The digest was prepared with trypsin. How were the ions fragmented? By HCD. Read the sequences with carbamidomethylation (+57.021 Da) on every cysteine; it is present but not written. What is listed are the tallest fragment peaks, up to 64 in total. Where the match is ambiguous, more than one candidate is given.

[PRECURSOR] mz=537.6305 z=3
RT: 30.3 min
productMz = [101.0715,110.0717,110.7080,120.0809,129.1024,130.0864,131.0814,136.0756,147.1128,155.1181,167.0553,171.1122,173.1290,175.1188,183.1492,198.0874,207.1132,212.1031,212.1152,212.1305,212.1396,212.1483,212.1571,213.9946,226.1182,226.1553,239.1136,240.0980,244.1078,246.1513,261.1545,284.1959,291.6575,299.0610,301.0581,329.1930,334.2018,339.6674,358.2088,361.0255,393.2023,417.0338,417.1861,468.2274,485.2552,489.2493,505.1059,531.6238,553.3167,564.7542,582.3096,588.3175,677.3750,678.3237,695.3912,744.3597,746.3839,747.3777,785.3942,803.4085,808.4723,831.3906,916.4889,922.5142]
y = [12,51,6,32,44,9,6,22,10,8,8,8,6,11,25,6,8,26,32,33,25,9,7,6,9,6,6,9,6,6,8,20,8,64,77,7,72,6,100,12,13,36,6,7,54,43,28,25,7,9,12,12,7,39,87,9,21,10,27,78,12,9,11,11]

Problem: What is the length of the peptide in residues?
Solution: Length: 15 residues.

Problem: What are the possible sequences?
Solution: KPVCPILGGTVMPNK, probability 99%

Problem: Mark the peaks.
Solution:
147.1128 → y1+
261.1545 → y2+
131.0814 → y2++
358.2088 → y3+
489.2493 → y4+
588.3175 → y5+
746.3839 → y7+
803.4085 → y8+
916.4889 → y9+
226.1553 → b2+
485.2552 → b4+
582.3096 → b5+
291.6575 → b5++
695.3912 → b6+
808.4723 → b7+
922.5142 → b9+
129.1024 → y1-H2O+
130.0864 → y1-NH3+
785.3942 → y8-H2O+
393.2023 → y8-H2O++
468.2274 → b4-NH3+
677.3750 → b6-H2O+
531.6238 → prec-H2O+++
171.1122 → int. LG
212.1031 → int. PN
284.1959 → int. ILG

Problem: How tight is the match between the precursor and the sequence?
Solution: Error +0.8 ppm vs. calculated m/z 537.6301.

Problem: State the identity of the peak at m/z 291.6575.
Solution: The ion b5++ gives the peak at m/z 291.6575; it corresponds to the first 5 residues (KPVCP), charge 2+.